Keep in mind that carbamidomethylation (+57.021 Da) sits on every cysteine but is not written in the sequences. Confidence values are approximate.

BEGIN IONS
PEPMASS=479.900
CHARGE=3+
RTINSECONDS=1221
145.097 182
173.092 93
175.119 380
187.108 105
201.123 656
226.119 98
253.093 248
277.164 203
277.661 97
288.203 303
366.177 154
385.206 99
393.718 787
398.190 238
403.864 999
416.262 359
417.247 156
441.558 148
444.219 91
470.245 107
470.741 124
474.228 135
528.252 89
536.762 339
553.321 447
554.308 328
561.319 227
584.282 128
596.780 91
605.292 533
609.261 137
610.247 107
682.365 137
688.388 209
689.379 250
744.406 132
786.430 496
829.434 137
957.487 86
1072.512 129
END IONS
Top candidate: DLHDQFQ[Deamidated]HQLR (prob. 0.95)
Modified residues: deamidation on Q7; Calculated mass: 1436.6797 Da; Bonds covered: 10 of 10; Species: Homo sapiens; Observed mass: 1436.678 Da
Fragment assignments: 403.864 y9³⁺; 201.123 a2; 605.292 y9²⁺; 553.321 y4; 175.119 y1; 416.262 y3; 536.762 y8²⁺; 288.203 y2; 253.093 int(HD); 277.164 y4²⁺; 366.177 b3; 441.558 y10³⁺; 609.261 b5; 829.434 y6; 682.365 y5; 474.228 parent-NH3³⁺; 1072.512 y8; 596.780 y9-NH3²⁺; 528.252 y8-NH3²⁺; 957.487 y7

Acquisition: organism=Homo sapiens. A COFRADIC protocol is applied to enrich ubiquitinated peptides from a native human Jurkat cell lysate and map endogenous ubiquitination sites without tagged ubiquitin or remnant antibodies. A single lysate was processed and its COFRADIC fractions were analysed separately by LC-MS/MS. Recorded for this sample: run type: fraction series; strain: Jurkat; material: cell lysate; extract: ubiquitinated peptides (COFRADIC enrichment); method: Q Exactive. The proteins had been digested by trypsin. Fragmentation method: HCD.